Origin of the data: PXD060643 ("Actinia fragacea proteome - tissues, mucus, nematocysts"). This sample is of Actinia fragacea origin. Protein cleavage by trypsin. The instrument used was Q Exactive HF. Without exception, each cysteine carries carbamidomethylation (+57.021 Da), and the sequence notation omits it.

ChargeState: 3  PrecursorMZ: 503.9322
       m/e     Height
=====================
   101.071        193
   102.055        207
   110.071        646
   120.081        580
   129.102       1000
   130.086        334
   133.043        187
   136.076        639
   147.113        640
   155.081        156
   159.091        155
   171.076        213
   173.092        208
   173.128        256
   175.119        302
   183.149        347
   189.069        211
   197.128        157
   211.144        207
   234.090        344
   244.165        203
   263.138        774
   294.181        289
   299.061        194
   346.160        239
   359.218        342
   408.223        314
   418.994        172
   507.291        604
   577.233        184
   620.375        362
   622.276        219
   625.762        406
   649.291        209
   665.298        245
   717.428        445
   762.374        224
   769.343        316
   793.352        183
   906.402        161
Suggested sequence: IQHDGNAGPIVNFK
Conf.: 99%
Chemical formula: C67H104N20O20
Calculated mass: 1508.7736 Da
Error: +0.8 ppm
Share of listed intensity explained: 47%
Cleavages seen: 7 of 13
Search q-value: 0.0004
Protein: Uncharacterized protein LOC116289639 (LOC116289639, A0A6P8HA47)
Residues: 3236-3249
Measured neutral mass: 1508.775 Da
Specificity: one end was not made by the enzyme
Order taken from the database: I1-N6, A7-G8
Explained peaks:
- y1, 147.113
- y2, 294.181
- y3, 408.223
- y4, 507.291
- y5, 620.375
- y6, 717.428
- y6^2, 359.218
- b6, 665.298
- b8, 793.352
- y1-H2O, 129.102
- y1-NH3, 130.086
- imm Q, 101.071
- imm H, 110.071
- imm F, 120.081